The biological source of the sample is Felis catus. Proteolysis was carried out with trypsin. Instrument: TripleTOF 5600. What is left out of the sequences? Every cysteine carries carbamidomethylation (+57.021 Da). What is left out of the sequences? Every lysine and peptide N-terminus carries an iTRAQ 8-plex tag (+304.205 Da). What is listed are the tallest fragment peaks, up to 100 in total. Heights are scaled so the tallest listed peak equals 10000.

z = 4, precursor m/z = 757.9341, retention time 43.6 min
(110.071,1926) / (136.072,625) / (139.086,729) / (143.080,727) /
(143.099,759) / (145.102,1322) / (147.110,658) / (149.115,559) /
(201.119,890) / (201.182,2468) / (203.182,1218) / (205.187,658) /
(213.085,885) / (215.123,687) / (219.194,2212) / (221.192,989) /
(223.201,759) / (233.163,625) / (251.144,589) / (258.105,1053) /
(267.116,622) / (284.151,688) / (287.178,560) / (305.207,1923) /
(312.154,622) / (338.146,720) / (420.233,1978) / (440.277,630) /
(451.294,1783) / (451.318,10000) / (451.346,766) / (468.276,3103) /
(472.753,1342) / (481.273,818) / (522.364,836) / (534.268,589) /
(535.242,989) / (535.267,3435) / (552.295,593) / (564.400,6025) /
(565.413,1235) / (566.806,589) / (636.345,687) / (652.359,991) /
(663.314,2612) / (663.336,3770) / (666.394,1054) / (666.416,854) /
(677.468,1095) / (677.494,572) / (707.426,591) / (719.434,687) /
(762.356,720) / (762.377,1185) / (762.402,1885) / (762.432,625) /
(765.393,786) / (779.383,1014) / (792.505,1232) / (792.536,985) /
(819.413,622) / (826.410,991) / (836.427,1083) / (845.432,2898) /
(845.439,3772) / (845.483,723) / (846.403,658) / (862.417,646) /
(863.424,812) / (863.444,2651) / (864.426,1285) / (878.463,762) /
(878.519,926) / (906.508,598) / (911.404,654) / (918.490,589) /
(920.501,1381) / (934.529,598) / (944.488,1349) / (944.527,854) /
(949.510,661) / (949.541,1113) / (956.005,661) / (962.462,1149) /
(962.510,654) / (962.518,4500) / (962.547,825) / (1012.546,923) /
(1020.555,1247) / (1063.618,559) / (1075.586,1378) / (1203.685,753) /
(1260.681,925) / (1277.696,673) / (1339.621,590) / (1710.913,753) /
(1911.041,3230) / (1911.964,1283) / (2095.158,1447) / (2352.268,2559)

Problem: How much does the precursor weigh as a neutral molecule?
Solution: It comes to 3027.707 Da, via (m/z − 1.00728) × 4.

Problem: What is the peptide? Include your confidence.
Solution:
#1 DDQVTVIGAGVTLHEALAAADLLK (almost certain, 99%)

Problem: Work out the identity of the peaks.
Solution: y1 = 451.32 | y2 = 564.40 | y3 = 677.49 | y4 = 792.51 | b1 = 420.23 | b2 = 535.27 | b3 = 663.34 | b4 = 762.40 | b5 = 863.44 | b6 = 962.51 | b7 = 1075.59 | b10 = 1260.68 | b14 = 1710.91 | b15(2+) = 920.50 | b16 = 1911.04 | b16(2+) = 956.01 | b17(2+) = 1012.55 | b18 = 2095.16 | b21 = 2352.27 | y11-18(2+) = 719.43 | b5-18 = 845.43 | b5-17 = 846.40 | b6-18 = 944.49 | internal-AA = 143.08 | internal-HEA = 338.15 | immonium H = 110.07

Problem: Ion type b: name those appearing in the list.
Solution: b1, b2, b3, b4, b5, b6, b7, b10, b14, b15, b16, b17, b18 and b21.

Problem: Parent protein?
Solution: Transketolase (TKT, A0ABI7YVR3), residues 563 to 586.

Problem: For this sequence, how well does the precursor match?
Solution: The error is +0.2 ppm, given a calculated m/z of 757.9339.

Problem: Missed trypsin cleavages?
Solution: Zero.